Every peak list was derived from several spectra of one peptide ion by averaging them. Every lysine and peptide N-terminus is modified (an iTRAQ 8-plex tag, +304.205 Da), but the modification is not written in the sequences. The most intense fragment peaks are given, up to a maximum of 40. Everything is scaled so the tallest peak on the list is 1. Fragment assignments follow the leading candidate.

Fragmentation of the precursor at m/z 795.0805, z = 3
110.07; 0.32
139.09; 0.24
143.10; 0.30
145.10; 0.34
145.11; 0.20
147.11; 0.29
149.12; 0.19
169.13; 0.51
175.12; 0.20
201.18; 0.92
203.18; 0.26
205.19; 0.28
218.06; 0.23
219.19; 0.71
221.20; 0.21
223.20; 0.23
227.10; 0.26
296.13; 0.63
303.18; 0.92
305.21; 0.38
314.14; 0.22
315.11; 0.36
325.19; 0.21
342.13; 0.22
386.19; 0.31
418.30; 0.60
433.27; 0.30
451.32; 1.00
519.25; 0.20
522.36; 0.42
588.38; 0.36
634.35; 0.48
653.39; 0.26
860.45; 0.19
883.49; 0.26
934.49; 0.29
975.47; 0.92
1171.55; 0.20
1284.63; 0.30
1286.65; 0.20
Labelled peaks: PES-H2O internal 296.13 | intact tag 305.21 | PES internal 314.14 | PED internal 342.13 | b1 433.27 | y1 451.32 | y2 522.36 | b3 634.35 | y3 653.39 | b5 860.45 | y5 883.49 | b6 975.47
Call: QSNPEDPESVLTEMAK
ID confidence: firm, 99%
Modifications: only the fixed ones | Calculated mass: 2382.2198 Da | Explained intensity: 35% | Protein: Oxidoreductase UcpA (ucpA, P37440) | Position in protein: 199-214 | Taxon: Escherichia coli | Residues whose order the peaks leave open: S2-N3, P4-E5, P7-L11, T12-E13

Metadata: The sample under study is from Escherichia coli. Fragmentation: HCD.